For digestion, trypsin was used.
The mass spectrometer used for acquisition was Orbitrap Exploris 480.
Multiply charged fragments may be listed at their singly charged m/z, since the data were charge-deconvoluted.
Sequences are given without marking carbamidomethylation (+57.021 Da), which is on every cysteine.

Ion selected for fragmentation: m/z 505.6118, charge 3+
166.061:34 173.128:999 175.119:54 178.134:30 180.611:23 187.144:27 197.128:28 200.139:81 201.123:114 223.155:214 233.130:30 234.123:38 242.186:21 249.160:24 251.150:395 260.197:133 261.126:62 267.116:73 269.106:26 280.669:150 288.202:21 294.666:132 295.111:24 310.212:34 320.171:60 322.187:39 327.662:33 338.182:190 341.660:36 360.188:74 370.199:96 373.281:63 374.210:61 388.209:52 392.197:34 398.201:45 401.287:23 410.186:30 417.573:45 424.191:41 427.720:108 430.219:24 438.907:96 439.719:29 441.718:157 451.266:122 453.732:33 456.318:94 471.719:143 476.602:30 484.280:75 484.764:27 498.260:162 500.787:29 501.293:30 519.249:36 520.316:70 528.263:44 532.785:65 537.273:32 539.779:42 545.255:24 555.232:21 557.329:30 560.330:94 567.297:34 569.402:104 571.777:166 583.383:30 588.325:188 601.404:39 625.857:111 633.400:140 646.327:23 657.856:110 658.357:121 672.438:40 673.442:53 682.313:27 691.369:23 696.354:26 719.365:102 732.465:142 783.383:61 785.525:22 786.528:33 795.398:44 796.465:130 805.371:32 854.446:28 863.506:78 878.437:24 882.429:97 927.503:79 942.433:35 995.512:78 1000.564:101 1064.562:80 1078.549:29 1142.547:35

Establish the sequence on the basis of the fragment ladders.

With a charge of 3+, the precursor at m/z 505.6118 amounts to 1513.814 Da as a neutral molecule.

y-ion ladder, read starting at the C-terminus, from H2O plus a proton (19.018):
y2 260.197: +241.179 = tentatively K + L/I, order unknown
y3 373.281: +113.084 = L/I
y4 520.316: +147.035 = M(+15.99)
y5 633.400: +113.084 = L/I
y6 796.465: +163.065 = Y
y7 927.503: +131.038 = M
y8 1064.562: +137.059 = H
Remaining mass between the last y ion and MH+: 450.26 = a stretch of undetermined residues

The b series goes from the N-terminus, and its starting value is a proton (1.007):
b2 201.123: +200.116 = tentatively L/I + S, or T + V, order unknown
b3 338.182: +137.059 = H
b4 451.266: +113.084 = L/I
b5 588.325: +137.059 = H
b6 719.365: +131.040 = M
b7 882.429: +163.064 = Y
b8 995.512: +113.083 = L/I
b9 1142.547: +147.035 = M(+15.99)
Step from the final b ion to the whole peptide (MH+ - H2O): 354.26 = a stretch of undetermined residues

These singly charged ions give only part of the sequence: [200.116 Da]HLHMYLM[+15.9949]L[241.179 Da]. Each L may be isoleucine.

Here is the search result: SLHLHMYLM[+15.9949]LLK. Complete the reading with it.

SL accounts for the 200.116 gap (calc. 200.116).
LK accounts for the 241.179 gap (calc. 241.179).
The whole peptide comes to 1513.815 Da, against 1513.814 measured.

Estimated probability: 99%
What each peak is: 260.197: y2 | 373.281: y3 | 187.144: y3(2+) | 520.316: y4 | 633.400: y5 | 796.465: y6 | 927.503: y7 | 1064.562: y8 | 532.785: y8(2+) | 657.856: y10(2+) | 438.907: y10(3+) | 476.602: y11(3+) | 201.123: b2 | 338.182: b3 | 451.266: b4 | 588.325: b5 | 294.666: b5(2+) | 719.365: b6 | 360.188: b6(2+) | 882.429: b7 | 441.718: b7(2+) | 995.512: b8 | 498.260: b8(2+) | 1142.547: b9 | 571.777: b9(2+) | 242.186: y2-H2O | 456.318: y4-CH4SO | 569.402: y5-CH4SO | 732.465: y6-CH4SO | 863.506: y7-CH4SO | 1000.564: y8-CH4SO | 500.787: y8-CH4SO(2+) | 625.857: y10-CH4SO(2+) | 320.171: b3-H2O | 1078.549: b9-CH4SO | 173.128: a2 | 560.330: a5 | 691.369: a6 | 484.280: p-CH4SO(3+) | 223.155: int(LH-CO) | 233.130: int(LM[+15.9949]-CO) | 251.150: int(LH) | 261.126: int(LM[+15.9949]) | 267.116: int(MY-CO) | 269.106: int(HM) | 295.111: int(MY) | 374.210: int(LM[+15.9949]L) | 388.209: int(HLH) | 424.191: int(YLM[+15.9949]) | 501.293: int(LHLH) | 519.249: int(HLHM) | 537.273: int(YLM[+15.9949]L) | 545.255: int(LHMY) | 555.232: int(MYLM[+15.9949]) | 658.357: y10(2+)+i